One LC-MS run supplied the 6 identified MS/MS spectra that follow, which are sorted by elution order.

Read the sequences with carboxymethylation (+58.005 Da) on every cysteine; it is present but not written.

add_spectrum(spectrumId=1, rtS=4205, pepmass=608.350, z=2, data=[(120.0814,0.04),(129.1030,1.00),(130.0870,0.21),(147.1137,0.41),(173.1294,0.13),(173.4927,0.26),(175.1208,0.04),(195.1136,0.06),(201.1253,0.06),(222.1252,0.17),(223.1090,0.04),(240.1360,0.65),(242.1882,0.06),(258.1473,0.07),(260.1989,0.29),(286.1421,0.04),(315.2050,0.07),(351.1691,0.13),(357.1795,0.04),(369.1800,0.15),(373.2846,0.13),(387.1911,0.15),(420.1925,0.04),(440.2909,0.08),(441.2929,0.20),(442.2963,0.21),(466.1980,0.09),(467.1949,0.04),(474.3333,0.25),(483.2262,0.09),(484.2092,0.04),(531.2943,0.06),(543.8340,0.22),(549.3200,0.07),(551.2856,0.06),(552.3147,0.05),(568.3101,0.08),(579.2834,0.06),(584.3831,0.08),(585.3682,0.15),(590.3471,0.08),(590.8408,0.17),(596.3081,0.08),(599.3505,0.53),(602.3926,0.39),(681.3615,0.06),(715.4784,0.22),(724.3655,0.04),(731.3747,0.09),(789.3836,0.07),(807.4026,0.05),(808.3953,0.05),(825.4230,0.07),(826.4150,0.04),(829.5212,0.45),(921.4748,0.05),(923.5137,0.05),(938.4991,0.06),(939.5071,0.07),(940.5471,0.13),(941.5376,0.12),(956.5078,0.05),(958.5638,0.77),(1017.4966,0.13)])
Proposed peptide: EKENIQTLLK [very strong, 99%]
Formula: C53H94N14O18
Cleavages seen: 9 of 9
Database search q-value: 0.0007
Ions assigned:
m/z 129.1030: y1-H2O
m/z 130.0870: y1-NH3
m/z 147.1137: y1
m/z 240.1360: b2-H2O
m/z 242.1882: y2-H2O
m/z 258.1473: b2
m/z 260.1989: y2
m/z 357.1795: int. ENI
m/z 369.1800: b3-H2O
m/z 373.2846: y3
m/z 387.1911: b3
m/z 474.3333: y4
m/z 483.2262: b4-H2O
m/z 484.2092: b4-NH3
m/z 543.8340: y9^2
m/z 584.3831: y5-H2O
m/z 585.3682: y5-NH3
m/z 596.3081: b5-H2O
m/z 599.3505: precursor-H2O^2
m/z 602.3926: y5
m/z 715.4784: y6
m/z 724.3655: b6-H2O
m/z 825.4230: b7-H2O
m/z 829.5212: y7
m/z 938.4991: b8-H2O
m/z 939.5071: b8-H2O 13C
m/z 940.5471: y8-H2O
m/z 941.5376: y8-NH3
m/z 956.5078: b8
m/z 958.5638: y8

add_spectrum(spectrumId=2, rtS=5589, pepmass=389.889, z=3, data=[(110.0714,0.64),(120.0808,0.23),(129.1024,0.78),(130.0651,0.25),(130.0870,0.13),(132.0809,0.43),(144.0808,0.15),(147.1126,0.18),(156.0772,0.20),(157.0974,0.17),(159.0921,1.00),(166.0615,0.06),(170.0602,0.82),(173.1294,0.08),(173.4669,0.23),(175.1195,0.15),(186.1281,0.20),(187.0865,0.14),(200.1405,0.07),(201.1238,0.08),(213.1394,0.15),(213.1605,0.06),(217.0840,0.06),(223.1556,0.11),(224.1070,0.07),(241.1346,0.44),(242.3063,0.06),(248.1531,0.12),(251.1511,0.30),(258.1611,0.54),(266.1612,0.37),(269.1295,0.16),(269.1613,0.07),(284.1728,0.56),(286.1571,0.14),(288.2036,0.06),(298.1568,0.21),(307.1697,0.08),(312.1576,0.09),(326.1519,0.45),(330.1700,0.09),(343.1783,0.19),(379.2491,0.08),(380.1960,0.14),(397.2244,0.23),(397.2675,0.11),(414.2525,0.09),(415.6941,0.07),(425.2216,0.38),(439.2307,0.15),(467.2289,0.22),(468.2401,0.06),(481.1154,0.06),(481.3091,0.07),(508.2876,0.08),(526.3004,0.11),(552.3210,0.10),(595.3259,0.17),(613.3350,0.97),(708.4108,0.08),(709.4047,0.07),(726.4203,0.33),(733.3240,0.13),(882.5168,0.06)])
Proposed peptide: WVGVLSELHK [very strong, 99%]
Formula: C55H86N14O14
Cleavages seen: 7 of 9
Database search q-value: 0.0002
Ions assigned:
m/z 110.0714: Imm-H
m/z 129.1024: y1-H2O
m/z 130.0870: y1-NH3
m/z 147.1126: y1
m/z 159.0921: Imm-W
m/z 258.1611: a2
m/z 266.1612: y2-H2O
m/z 284.1728: y2
m/z 286.1571: b2
m/z 307.1697: y5^2
m/z 312.1576: int. LSE-H2O
m/z 330.1700: int. LSE
m/z 343.1783: b3
m/z 379.2491: y3-H2O
m/z 380.1960: int. ELH
m/z 467.2289: int. SELH
m/z 508.2876: y4-H2O
m/z 526.3004: y4
m/z 595.3259: y5-H2O
m/z 613.3350: y5
m/z 708.4108: y6-H2O
m/z 726.4203: y6
m/z 882.5168: y8

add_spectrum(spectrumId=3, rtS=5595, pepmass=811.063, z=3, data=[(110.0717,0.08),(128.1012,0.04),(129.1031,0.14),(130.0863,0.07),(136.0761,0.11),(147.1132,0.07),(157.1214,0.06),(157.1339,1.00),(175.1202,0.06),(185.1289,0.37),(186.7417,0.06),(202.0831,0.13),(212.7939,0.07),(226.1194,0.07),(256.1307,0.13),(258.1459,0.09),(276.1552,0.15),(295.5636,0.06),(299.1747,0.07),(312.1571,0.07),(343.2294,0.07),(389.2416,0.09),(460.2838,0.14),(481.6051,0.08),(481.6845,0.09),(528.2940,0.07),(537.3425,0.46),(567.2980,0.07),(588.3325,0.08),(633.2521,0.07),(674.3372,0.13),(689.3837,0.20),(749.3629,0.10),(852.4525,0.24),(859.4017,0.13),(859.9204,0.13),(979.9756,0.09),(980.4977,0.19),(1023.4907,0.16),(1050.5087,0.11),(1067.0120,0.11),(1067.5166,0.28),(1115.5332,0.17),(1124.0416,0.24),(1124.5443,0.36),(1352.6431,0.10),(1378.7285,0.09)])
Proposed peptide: AINSSGLAHVENEEQYTQALEK [very strong, 99%]
Formula: C103H163N29O39
Cleavages seen: 14 of 21
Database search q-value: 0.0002
Ions assigned:
m/z 110.0717: Imm-H
m/z 129.1031: y1-H2O
m/z 130.0863: y1-NH3
m/z 136.0761: Imm-Y
m/z 147.1132: y1
m/z 157.1339: a2
m/z 185.1289: b2
m/z 202.0831: int. NS
m/z 258.1459: y2-H2O
m/z 276.1552: y2
m/z 299.1747: b3
m/z 389.2416: y3
m/z 460.2838: y4
m/z 588.3325: y5
m/z 689.3837: y6
m/z 852.4525: y7
m/z 859.4017: y14^2
m/z 979.9756: y17^2
m/z 980.4977: y8
m/z 1023.4907: y18^2
m/z 1067.0120: y19^2
m/z 1067.5166: y19^2 13C
m/z 1115.5332: y20-NH3^2
m/z 1124.0416: y20^2
m/z 1124.5443: y20^2 13C
m/z 1352.6431: y11

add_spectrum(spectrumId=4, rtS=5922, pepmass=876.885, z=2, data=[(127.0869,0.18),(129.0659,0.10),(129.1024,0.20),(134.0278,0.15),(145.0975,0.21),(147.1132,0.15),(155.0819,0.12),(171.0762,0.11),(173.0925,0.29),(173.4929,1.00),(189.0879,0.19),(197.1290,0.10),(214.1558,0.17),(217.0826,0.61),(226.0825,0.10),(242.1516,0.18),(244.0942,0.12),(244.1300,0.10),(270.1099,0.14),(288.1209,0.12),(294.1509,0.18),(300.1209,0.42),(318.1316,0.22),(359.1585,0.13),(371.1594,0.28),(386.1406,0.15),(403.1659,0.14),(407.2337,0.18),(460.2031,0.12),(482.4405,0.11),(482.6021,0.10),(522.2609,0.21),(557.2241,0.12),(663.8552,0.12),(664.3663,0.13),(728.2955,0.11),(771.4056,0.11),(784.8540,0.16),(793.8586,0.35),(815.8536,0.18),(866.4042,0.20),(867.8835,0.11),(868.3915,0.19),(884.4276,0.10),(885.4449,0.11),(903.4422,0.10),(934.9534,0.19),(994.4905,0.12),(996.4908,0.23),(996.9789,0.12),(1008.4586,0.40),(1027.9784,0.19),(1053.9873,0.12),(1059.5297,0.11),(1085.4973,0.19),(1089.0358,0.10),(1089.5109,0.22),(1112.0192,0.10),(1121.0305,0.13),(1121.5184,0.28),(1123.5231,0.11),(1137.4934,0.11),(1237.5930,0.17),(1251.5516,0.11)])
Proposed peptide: QLCVNEPFEETEEK [strong, 90%]
Formula: C74H113N17O30S
Cleavages seen: 6 of 13
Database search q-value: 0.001
Ions assigned:
m/z 129.1024: y1-H2O
m/z 147.1132: y1
m/z 214.1558: a2
m/z 242.1516: b2
m/z 386.1406: b3-NH3
m/z 403.1659: b3
m/z 728.2955: b6-NH3
m/z 867.8835: precursor-H2O^2
m/z 868.3915: precursor-H2O^2 13C
m/z 1008.4586: y8
m/z 1137.4934: y9
m/z 1251.5516: y10

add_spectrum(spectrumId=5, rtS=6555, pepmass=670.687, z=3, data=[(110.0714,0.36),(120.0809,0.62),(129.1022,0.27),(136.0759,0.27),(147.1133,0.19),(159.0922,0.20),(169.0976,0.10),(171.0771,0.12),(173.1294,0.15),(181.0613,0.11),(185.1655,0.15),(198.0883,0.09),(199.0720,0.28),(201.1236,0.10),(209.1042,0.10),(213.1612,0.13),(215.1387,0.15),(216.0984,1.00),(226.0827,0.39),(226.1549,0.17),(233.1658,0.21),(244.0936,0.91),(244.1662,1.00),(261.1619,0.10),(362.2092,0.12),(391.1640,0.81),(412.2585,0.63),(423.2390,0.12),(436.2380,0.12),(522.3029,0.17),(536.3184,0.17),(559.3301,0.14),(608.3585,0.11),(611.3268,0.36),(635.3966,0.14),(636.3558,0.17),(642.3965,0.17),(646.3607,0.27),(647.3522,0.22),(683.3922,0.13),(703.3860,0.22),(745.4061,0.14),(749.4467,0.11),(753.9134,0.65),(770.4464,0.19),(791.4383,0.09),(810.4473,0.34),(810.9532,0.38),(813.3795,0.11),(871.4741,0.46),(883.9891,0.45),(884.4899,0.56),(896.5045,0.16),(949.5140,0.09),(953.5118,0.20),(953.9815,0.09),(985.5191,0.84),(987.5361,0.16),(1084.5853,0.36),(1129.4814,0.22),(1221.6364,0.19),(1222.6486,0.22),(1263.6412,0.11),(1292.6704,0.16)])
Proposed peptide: NEFITLAHVNPQSFPAPK [very strong, 99%]
Formula: C93H140N24O26
Cleavages seen: 14 of 17
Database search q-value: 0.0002
Ions assigned:
m/z 110.0714: Imm-H
m/z 120.0809: Imm-F
m/z 129.1022: y1-H2O
m/z 147.1133: y1
m/z 169.0976: int. PA
m/z 209.1042: int. AH
m/z 215.1387: int. IT
m/z 216.0984: a2
m/z 226.0827: b2-H2O
m/z 226.1549: y2-H2O
m/z 233.1658: int. FI-CO
m/z 244.0936: b2
m/z 244.1662: y2
m/z 261.1619: int. FI
m/z 362.2092: int. FIT
m/z 391.1640: b3
m/z 412.2585: y4
m/z 423.2390: int. TLAH
m/z 436.2380: y8^2
m/z 559.3301: y5
m/z 611.3268: y11^2
m/z 646.3607: y6
m/z 703.3860: y13^2
m/z 745.4061: y14-NH3^2
m/z 753.9134: y14^2
m/z 810.4473: y15^2
m/z 810.9532: y15^2 13C
m/z 871.4741: y8
m/z 883.9891: y16^2
m/z 884.4899: y16^2 13C
m/z 985.5191: y9
m/z 1084.5853: y10
m/z 1221.6364: y11
m/z 1222.6486: y11 13C
m/z 1292.6704: y12

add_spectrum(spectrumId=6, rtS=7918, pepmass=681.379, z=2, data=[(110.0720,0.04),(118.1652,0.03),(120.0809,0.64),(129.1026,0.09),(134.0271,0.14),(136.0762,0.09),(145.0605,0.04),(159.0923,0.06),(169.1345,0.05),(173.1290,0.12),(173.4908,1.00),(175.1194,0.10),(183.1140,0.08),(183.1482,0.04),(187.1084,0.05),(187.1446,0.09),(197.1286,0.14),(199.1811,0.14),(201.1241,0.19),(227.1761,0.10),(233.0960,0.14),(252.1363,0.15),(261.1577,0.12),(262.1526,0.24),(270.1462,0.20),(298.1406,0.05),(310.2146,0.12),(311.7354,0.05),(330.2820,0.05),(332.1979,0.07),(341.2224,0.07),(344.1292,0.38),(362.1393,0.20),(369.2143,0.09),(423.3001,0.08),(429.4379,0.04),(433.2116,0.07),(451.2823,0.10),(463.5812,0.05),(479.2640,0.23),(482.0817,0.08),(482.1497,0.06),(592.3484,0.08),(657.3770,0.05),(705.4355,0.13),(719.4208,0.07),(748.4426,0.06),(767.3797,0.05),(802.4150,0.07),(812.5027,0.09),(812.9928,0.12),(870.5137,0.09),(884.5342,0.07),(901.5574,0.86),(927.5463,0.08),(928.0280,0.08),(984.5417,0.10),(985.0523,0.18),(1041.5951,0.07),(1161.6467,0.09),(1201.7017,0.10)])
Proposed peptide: LSCVPVLIFANK [very strong, 99%]
Formula: C63H104N14O17S
Cleavages seen: 8 of 11
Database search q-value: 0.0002
Ions assigned:
m/z 120.0809: Imm-F
m/z 129.1026: y1-H2O
m/z 169.1345: int. VP-CO
m/z 173.1290: a2
m/z 183.1140: b2-H2O
m/z 197.1286: int. VP
m/z 199.1811: int. LI-CO
m/z 201.1241: b2
m/z 227.1761: int. LI
m/z 261.1577: y2
m/z 310.2146: int. PVL
m/z 332.1979: y3
m/z 344.1292: b3-H2O
m/z 362.1393: b3
m/z 423.3001: int. PVLI
m/z 451.2823: y8^2
m/z 479.2640: y4
m/z 592.3484: y5
m/z 705.4355: y6
m/z 884.5342: y8-NH3
m/z 901.5574: y8
m/z 1161.6467: y10

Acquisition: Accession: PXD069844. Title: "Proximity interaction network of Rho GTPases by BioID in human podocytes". organism=Homo sapiens. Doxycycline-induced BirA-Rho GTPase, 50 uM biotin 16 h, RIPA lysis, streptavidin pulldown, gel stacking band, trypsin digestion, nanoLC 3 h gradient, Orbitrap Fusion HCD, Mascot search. The sample: material: immortalized podocytes, streptavidin pulldown; treatment: BioID bait Rac1; genotype: wild type. Enzyme used for proteolysis: trypsin. Source instrument: Orbitrap Fusion.